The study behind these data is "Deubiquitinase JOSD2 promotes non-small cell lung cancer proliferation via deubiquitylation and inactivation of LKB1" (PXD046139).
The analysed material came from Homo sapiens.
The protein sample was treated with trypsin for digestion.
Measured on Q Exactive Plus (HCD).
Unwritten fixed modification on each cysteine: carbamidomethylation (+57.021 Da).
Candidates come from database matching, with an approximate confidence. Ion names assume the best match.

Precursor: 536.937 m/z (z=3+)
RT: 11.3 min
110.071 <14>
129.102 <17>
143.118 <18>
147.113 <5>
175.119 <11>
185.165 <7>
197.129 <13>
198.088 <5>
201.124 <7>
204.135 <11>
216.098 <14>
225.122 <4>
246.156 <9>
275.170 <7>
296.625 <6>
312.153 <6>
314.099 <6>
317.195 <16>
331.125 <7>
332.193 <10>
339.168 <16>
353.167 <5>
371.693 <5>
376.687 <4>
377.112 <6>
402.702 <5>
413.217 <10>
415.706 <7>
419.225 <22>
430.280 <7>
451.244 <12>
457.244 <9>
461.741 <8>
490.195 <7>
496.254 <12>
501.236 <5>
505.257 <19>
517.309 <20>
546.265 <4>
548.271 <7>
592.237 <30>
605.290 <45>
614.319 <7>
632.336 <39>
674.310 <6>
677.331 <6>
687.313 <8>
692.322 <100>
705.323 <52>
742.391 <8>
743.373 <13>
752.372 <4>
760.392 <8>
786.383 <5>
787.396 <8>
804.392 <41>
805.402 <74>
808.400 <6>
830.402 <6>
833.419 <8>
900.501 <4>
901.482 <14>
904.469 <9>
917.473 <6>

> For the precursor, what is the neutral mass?
1607.789 Da, i.e. (m/z − 1.00728) × 3.

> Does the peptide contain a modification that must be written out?
No, there is none to report.

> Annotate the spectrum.
147.113	y1+ +K
204.135	y2+ +G
275.170	y3+ +A
332.193	y4+ +G
419.225	y5+ +S
548.271	y6+ +E
605.290	y7+ +G
692.322	y8+ +S
805.402	y9+ +I
904.469	y10+ +V
592.237	b5+
296.625	b5++
705.323	b6+ +I
353.167	b6++
804.392	b7+ +V
402.702	b7++
917.473	b8+ +I
129.102	y1-H2O+
674.310	y8-H2O+
787.396	y9-H2O+
752.372	y15-H2O++
687.313	b6-H2O+
786.383	b7-H2O+
677.331	a6+
198.088	int(SGA-H2O)
201.124	int(IS)
216.098	int(SGA)
331.125	int(GESG)
377.112	int(DTC)
490.195	int(DTCI)

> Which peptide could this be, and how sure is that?
SKDTCIVISGESGAGK
Reliability: 99%
Other contenders: none

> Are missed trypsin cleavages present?
1, on the C-terminal side of K2.

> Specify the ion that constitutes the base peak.
Peak at m/z 692.322, assigned y8+: the last 8 residues (SGESGAGK), charge 1+.